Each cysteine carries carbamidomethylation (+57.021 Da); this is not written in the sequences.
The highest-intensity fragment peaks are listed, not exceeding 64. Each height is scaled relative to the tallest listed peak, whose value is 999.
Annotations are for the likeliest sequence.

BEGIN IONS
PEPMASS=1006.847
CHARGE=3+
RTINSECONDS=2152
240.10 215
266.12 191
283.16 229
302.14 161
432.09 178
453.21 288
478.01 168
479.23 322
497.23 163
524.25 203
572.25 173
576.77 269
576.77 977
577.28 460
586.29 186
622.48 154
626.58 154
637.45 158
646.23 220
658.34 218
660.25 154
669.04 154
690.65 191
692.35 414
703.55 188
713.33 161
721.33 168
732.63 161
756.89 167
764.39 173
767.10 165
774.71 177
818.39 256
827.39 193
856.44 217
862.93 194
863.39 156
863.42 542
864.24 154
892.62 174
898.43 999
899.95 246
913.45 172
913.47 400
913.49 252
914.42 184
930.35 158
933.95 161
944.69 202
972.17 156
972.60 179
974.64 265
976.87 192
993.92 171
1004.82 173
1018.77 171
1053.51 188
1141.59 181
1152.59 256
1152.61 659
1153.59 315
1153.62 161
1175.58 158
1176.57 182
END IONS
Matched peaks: y14²⁺ at 576.77; y6 at 586.29; b8 at 818.39; b19²⁺ at 827.39; y10 at 856.44; b20²⁺ at 863.42; b21²⁺ at 898.43; y11 at 913.47; b22²⁺ at 933.95; b25²⁺ at 1053.51; y14 at 1152.61; y14 isotope at 1153.59; b13 at 1175.58
Best candidate: NLGSM[+15.9949]LSVSAGAAPAPAAAAAAPAAGGAAAPAAEAK - 60%
Precursor neutral mass: 3017.519 Da

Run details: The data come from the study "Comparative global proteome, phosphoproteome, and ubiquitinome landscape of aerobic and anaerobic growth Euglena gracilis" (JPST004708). In terms of species, the sample is from Euglena gracilis. The sample: strain: NIES-48; material: cells; treatment: anaerobic (sealed, dark, no shaking, 2 days); medium: nitrogen-free modified Cramer-Myers medium pH 3.5; extract: K-epsilon-GG ubiquitin remnant peptide enrichment; method: timsTOF HT, 60 min gradient, DDA. Proteolysis: trypsin. The fragment scans are low resolution (about ±0.5 m/z).